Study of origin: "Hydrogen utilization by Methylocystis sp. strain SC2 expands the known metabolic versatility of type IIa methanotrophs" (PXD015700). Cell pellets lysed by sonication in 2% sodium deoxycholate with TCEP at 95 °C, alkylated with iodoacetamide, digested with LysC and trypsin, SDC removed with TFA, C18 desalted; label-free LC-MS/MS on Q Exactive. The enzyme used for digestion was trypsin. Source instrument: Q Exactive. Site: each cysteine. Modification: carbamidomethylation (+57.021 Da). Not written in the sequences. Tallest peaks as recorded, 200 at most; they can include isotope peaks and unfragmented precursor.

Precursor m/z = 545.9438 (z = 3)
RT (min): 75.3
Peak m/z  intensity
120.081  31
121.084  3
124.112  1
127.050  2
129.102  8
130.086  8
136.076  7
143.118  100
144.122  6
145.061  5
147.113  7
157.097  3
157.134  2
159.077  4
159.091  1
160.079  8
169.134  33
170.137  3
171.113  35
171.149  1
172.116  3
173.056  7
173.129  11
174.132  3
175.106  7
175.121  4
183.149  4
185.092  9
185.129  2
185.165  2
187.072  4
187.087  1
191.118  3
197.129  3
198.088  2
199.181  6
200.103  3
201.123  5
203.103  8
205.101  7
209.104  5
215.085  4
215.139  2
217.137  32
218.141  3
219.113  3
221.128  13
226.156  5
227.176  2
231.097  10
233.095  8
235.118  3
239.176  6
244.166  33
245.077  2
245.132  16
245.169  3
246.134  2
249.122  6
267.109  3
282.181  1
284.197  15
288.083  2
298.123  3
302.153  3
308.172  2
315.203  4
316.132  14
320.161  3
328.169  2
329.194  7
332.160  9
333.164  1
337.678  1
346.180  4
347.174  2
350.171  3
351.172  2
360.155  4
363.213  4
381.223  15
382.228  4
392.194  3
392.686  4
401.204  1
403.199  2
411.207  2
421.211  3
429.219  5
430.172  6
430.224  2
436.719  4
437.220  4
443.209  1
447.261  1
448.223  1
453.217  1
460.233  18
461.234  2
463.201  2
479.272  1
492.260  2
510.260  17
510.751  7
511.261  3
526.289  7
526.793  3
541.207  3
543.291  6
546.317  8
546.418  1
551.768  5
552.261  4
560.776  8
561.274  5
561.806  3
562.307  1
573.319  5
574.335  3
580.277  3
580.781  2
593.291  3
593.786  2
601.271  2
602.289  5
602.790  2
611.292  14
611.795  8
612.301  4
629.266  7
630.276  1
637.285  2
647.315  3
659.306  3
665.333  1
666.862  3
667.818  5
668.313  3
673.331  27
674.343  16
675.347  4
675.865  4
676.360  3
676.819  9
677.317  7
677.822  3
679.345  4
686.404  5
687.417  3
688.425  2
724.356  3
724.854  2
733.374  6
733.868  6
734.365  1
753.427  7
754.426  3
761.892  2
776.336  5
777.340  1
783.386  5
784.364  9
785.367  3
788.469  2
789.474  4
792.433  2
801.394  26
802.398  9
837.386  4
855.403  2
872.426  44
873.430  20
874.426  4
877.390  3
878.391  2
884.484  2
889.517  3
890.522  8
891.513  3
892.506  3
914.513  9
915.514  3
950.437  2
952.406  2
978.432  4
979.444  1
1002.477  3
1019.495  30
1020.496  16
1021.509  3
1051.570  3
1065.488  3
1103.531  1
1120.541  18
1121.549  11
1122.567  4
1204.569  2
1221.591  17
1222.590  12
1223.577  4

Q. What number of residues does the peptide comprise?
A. Residue count: 14.

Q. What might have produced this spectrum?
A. GLLMTTFAQYEHPK
Reliability: secure

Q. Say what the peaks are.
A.
143.118 → a2
872.426 → y7
171.113 → b2
244.166 → y2
217.137 → int LM-CO
120.081 → immonium F
1019.495 → y8
673.331 → y5
801.394 → y6
873.430 → y7 isotope
1120.541 → y9
1221.591 → y10
1020.496 → y8 isotope
245.132 → int LM
284.197 → b3
381.223 → y3
611.292 → y10++
221.128 → int TF-CO
1222.590 → y10 isotope
1121.549 → y9 isotope
784.364 → y6-NH3
802.398 → y6 isotope
676.819 → y11++
185.092 → int TT-H2O
332.160 → int TTF-H2O
203.103 → int TT
560.776 → y9++
130.086 → y1-NH3
611.795 → y10++ isotope
129.102 → y1-H2O
233.095 → int MT
136.076 → immonium Y
205.101 → int MT-CO
175.106 → int TT-CO
147.113 → y1
677.317 → y11++ isotope
430.172 → int YEH
249.122 → int TF
199.181 → int LL-CO
144.122 → a2 isotope
226.156 → y2-H2O
561.274 → y9++ isotope
551.768 → y9-H2O++
783.386 → y6-H2O
602.289 → y10-H2O++
667.818 → y11-H2O++
215.085 → int MT-H2O
346.180 → int LMT
392.686 → y6-NH3++
382.228 → y3 isotope
612.301 → y10++ 2nd isotope
363.213 → y3-H2O
874.426 → y7 2nd isotope
437.220 → y7++ isotope
552.261 → y9-NH3++
436.719 → y7++
785.367 → y6-NH3 isotope
172.116 → b2 isotope
245.169 → y2 isotope
191.118 → y3++
219.113 → int FA
267.109 → int EH
320.161 → int TFA
200.103 → int AQ
121.084 → immonium F isotope
392.194 → y6-H2O++
235.118 → int HP
218.141 → int LM-CO isotope
1002.477 → y8-NH3
724.356 → y12-H2O++
421.211 → int TTFA
350.171 → int TTF
677.822 → y11++ 2nd isotope
328.169 → int LMT-H2O
724.854 → y12-H2O++ isotope
602.790 → y10-H2O++ isotope
227.176 → int LL
855.403 → y7-NH3
492.260 → y4-H2O
347.174 → int FAQ
246.134 → int LM isotope
1204.569 → y10-NH3
333.164 → int TTF-H2O isotope

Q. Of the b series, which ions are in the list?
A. b2 and b3.